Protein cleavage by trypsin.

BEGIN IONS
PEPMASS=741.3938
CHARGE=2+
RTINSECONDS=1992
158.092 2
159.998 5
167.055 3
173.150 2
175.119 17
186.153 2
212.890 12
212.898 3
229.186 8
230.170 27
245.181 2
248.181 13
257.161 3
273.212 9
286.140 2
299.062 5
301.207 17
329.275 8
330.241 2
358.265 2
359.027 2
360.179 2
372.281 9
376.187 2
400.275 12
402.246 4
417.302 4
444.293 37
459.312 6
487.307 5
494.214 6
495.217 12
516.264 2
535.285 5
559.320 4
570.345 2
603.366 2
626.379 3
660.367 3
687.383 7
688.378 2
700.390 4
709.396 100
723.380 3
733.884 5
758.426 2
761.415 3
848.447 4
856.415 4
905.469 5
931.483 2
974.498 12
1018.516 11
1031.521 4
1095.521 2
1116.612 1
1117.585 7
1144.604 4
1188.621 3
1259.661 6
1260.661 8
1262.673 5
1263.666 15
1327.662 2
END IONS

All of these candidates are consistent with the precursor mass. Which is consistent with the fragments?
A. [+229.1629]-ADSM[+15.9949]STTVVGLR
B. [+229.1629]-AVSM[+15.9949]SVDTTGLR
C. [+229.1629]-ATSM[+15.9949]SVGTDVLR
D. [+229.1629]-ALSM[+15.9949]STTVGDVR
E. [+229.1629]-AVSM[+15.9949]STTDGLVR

Chosen: E ([+229.1629]-AVSM[+15.9949]STTDGLVR). The b and y ions that match come to 3 for A, 6 for B, 4 for C, 2 for D and 10 for E.

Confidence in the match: firm
Peak labels: {"y1-NH3": 158.092, "y1": 175.119, "intact tag": 230.170, "y2-NH3": 257.161, "a1": 273.212, "DGL internal": 286.140, "b1": 301.207, "a2": 372.281, "b2": 400.275, "y4": 444.293, "a3": 459.312, "b3": 487.307, "y5": 559.320, "b4-CH4SO": 570.345, "y6": 660.367, "parent-CH4SO++": 709.396, "b6-CH4SO": 758.426, "y7": 761.415, "y8": 848.447, "y9-CH4SO": 931.483, "b8-CH4SO": 974.498, "y10-CH4SO": 1018.516, "b9-CH4SO": 1031.521, "b9": 1095.521, "y11-CH4SO": 1117.585, "b10-CH4SO": 1144.604}